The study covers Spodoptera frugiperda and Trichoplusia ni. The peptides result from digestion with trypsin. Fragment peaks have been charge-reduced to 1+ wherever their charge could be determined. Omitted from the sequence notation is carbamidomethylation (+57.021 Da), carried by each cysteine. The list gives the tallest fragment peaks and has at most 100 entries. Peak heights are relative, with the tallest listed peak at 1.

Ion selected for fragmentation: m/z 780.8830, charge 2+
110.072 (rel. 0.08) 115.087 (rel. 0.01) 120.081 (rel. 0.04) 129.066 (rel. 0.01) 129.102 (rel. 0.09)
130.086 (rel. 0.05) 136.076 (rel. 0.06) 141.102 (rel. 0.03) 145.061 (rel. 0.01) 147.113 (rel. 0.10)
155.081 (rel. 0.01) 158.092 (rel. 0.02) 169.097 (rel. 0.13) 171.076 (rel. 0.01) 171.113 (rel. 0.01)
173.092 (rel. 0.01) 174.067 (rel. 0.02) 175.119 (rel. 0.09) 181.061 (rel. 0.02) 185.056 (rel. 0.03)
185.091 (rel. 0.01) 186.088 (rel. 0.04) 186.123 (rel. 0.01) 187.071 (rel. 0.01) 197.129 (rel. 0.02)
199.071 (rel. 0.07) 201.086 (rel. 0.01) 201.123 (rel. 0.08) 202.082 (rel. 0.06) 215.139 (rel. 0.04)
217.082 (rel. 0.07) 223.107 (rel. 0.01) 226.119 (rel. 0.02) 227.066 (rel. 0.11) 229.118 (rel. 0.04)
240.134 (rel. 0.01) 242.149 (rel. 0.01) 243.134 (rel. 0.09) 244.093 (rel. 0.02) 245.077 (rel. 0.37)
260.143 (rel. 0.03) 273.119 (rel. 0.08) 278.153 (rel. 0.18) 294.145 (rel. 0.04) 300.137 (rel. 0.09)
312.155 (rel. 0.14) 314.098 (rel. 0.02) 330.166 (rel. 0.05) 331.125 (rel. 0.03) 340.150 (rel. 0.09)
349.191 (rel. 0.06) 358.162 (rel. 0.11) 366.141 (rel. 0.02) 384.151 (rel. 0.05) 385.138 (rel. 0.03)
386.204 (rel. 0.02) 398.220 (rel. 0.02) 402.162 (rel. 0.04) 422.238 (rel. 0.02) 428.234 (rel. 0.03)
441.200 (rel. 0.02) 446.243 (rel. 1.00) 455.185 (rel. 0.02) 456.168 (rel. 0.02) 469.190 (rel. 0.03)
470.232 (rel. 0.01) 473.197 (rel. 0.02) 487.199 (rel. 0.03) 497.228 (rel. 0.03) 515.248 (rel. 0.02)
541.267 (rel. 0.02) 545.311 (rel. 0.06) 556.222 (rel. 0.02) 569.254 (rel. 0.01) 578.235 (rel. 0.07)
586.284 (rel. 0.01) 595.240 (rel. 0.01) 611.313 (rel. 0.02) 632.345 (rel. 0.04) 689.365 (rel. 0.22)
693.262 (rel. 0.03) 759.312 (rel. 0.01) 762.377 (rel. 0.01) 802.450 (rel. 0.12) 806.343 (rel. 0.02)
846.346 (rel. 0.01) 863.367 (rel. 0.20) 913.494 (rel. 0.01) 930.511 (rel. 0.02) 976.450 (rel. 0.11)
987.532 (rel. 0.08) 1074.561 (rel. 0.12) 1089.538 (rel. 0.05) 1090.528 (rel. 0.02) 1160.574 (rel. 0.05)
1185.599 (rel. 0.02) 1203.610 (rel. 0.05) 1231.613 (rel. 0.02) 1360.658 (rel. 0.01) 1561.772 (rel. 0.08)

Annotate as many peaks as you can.
y1 = 147.113; y2 = 278.153; y3 = 349.191; y4 = 446.243; y5 = 545.311; y6 = 632.345; y7 = 689.365; y8 = 802.450; y9 = 930.511; y10 = 987.532; y11 = 1074.561; y12 = 1203.610; b2 = 245.077; b3 = 358.162; b4 = 487.199; b7 = 759.312; y1-18 = 129.102; y1-17 = 130.086; y2-18 = 260.143; y4-18 = 428.234; y12-18 = 1185.599; b2-18 = 227.066; b3-18 = 340.150; b4-18 = 469.190; b5-18 = 556.222; a2 = 217.082; a3 = 330.166; internal PA-28 = 141.102; internal SG = 145.061; internal GQ-28 = 158.092; internal PA = 169.097; internal LG = 171.113; internal GQ = 186.088; internal VP = 197.129; internal DI-28 = 201.123; internal IE-28 = 215.139; internal DI = 229.118; internal QL = 242.149; internal IE = 243.134; internal SGQ = 273.119; internal PAM = 300.137; internal SGQL = 386.204; internal ESGQ = 402.162

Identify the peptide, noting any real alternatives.
1) EDIESGQLGSVPAMK - secure

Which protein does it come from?
Lariat debranching enzyme (LOC118272678, A0A9R0D9A3, Spodoptera frugiperda), residues 198 to 212; number of other genes with the same peptide: 1.

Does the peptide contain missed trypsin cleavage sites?
No missed cleavages.

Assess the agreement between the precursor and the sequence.
m/z calculated: 780.8823. Resulting error: +0.8 ppm.